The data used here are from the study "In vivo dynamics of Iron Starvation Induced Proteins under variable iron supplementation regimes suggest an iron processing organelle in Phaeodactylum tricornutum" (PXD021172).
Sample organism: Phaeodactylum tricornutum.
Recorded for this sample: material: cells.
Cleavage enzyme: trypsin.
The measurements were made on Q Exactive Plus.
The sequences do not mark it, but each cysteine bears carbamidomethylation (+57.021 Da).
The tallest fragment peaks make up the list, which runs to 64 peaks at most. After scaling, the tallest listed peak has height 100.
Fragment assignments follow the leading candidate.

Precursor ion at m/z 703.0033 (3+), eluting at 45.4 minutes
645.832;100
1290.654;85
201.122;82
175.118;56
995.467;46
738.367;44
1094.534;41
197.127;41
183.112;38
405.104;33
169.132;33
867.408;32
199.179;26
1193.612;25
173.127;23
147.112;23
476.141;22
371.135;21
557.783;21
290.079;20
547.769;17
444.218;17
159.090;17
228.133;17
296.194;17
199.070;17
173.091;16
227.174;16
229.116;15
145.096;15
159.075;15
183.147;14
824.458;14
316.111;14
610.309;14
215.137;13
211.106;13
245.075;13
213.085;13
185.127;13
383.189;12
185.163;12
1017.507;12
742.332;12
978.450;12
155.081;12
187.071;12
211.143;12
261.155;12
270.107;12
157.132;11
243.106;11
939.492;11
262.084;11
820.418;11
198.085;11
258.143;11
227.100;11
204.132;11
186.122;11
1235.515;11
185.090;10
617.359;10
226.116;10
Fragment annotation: [(175.118, "y1 +R"), (610.309, "y4 +FCK"), (738.367, "y6 +GA"), (867.408, "y7 +E"), (995.467, "y8 +Q"), (1094.534, "y9 +V"), (547.769, "y9^2"), (1193.612, "y10 +V"), (1290.654, "y11 +P"), (645.832, "y11^2"), (229.116, "b2 +EV"), (211.106, "b2-18"), (371.135, "b3-18"), (201.122, "a2"), (157.132, "int AL-28"), (159.075, "int DA-28"), (169.132, "int PV-28"), (183.147, "int LP-28"), (185.127, "int AL"), (187.071, "int DA"), (197.127, "int PV"), (211.143, "int LP"), (228.133, "int VQ"), (245.075, "int ED"), (262.084, "int CE-28"), (290.079, "int CE"), (296.194, "int PVV"), (316.111, "int EDA"), (405.104, "int CED"), (476.141, "int CEDA")]
Matches:
1. EVCEDALPVVQEGAFCKR (prob. 0.99)
Chemical formula: C89H143N25O30S2; Theoretical neutral mass: 2105.9874 Da; Matched intensity: 64%; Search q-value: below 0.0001; Protein: Uncharacterized protein (PTTT1_LOCUS31293, A0A8J9T8V0); Organism: Phaeodactylum tricornutum